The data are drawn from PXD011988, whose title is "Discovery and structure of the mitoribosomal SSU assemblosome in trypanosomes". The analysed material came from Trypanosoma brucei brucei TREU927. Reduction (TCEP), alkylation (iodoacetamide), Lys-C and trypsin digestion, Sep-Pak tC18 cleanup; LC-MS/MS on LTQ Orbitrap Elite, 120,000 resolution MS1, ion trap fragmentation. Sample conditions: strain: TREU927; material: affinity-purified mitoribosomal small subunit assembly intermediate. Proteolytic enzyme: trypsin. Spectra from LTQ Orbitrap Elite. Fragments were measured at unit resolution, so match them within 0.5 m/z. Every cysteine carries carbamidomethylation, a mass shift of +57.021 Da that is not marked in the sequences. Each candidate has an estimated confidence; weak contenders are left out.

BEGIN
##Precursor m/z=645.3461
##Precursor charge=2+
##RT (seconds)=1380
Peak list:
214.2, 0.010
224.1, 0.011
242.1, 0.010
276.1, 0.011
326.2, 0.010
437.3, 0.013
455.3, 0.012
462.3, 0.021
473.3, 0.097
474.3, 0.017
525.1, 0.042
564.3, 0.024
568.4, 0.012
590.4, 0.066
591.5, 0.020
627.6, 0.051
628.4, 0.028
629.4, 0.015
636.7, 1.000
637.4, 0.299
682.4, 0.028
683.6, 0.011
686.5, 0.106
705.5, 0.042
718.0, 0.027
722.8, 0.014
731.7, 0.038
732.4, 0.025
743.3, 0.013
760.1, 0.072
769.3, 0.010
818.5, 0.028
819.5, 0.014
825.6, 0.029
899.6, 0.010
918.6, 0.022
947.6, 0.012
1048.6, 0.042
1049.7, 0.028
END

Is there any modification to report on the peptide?
No modification to report.

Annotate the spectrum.
y3 (462.3) | y4 (590.4) | y5 (705.5) | y6 (818.5) | y8 (1048.6) | y8(2+) (525.1) | b3-NH3 (326.2) | b6-H2O (682.4) | a2 (214.2) | p-H2O(2+) (636.7) | y4 M+1 (591.5) | b6-H2O M+1 (683.6) | y6 M+1 (819.5) | y8 M+1 (1049.7)

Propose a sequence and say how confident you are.
QITEIDKWTR, 99%

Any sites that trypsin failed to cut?
No cut occurred after K7, so the count is 1.

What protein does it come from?
Uncharacterized protein (30M24.380, Q586P5), residues 1004 to 1013.